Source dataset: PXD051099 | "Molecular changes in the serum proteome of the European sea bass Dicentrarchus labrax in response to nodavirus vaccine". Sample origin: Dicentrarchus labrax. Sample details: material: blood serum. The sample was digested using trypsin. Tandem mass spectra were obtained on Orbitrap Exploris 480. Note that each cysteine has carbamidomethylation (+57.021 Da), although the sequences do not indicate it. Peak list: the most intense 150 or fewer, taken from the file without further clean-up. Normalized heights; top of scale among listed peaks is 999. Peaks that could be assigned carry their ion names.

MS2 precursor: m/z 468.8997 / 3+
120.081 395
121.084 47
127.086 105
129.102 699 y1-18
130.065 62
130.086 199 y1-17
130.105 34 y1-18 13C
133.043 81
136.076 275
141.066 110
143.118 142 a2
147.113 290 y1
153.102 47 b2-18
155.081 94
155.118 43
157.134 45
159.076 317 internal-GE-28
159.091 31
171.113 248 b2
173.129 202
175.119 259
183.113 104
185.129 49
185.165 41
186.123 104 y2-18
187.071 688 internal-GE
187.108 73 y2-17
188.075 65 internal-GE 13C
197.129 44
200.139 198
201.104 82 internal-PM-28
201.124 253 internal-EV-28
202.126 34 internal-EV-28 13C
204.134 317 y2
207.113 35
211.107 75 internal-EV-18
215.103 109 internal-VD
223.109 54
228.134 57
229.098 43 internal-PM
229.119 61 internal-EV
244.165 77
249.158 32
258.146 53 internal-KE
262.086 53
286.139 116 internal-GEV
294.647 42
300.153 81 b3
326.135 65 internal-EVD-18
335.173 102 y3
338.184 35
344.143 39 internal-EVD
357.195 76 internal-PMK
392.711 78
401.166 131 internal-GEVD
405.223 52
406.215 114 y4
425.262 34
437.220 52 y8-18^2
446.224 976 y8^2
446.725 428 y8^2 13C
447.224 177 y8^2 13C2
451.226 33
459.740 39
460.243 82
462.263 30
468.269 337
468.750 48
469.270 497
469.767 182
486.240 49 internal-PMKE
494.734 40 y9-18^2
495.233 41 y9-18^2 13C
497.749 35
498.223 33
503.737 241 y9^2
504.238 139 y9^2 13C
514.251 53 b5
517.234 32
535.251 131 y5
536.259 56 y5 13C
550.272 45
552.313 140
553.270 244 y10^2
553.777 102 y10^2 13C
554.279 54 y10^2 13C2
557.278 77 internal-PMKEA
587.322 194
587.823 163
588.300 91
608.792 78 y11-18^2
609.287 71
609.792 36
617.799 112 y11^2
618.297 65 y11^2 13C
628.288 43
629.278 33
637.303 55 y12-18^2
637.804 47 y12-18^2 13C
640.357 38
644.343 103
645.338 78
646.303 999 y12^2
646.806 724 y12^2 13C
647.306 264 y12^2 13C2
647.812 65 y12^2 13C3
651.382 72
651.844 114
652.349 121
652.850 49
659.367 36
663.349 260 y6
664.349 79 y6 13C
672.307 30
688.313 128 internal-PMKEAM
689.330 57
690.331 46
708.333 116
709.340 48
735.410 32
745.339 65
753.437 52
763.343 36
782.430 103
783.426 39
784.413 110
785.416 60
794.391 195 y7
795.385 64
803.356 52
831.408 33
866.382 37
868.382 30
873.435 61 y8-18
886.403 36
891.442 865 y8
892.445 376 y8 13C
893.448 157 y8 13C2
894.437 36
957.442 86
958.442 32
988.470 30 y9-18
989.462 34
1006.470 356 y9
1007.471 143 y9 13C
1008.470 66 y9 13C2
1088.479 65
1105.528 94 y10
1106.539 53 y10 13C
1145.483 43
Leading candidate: IGEVDPMKEAMGK - 0.99
Mods: none; Formula: C59H101N15O20S2; Intensity explained: 65%; Backbone bonds with an ion: 12 of 12; Protein's organism: Dicentrarchus labrax